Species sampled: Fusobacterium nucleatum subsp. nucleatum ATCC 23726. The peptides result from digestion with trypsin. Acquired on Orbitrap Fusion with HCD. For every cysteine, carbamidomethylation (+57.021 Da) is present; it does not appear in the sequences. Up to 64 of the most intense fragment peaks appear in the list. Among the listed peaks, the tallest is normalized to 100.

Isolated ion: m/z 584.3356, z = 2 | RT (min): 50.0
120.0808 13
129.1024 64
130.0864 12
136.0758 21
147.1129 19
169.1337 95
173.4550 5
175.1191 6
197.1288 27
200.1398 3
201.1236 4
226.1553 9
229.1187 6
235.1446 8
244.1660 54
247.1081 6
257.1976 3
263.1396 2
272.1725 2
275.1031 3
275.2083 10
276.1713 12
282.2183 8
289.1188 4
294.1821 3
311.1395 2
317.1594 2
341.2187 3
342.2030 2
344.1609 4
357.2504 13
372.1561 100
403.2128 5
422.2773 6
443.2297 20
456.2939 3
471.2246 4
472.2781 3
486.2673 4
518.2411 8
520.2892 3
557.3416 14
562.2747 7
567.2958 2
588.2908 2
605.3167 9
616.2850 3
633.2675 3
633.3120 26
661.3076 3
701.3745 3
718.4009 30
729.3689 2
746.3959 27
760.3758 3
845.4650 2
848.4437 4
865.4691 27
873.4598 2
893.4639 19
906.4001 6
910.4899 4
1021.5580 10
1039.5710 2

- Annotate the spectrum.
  [(147.1129, "y1 +K"), (275.2083, "y2 +K"), (422.2773, "y3 +F"), (562.2747, "b5"), (633.3120, "b6 +A"), (317.1594, "b6 2+"), (746.3959, "b7 +I"), (893.4639, "b8 +F"), (1021.5580, "b9 +K"), (129.1024, "y1-H2O"), (130.0864, "y1-NH3"), (257.1976, "y2-H2O"), (616.2850, "b6-NH3"), (729.3689, "b7-NH3"), (605.3167, "a6"), (718.4009, "a7"), (865.4691, "a8"), (120.0808, "imm F")]

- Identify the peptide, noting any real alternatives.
  RGFSNAIFKK
Conf.: confident, 99%
Competing matches: none close
Apparently also in the isolation window: VYSSVDDMPR [z=2] - y1 175.1191, b2 263.1396, y2 272.1725, y3 403.2128, y4 518.2411, y5 633.2675, y8 906.4001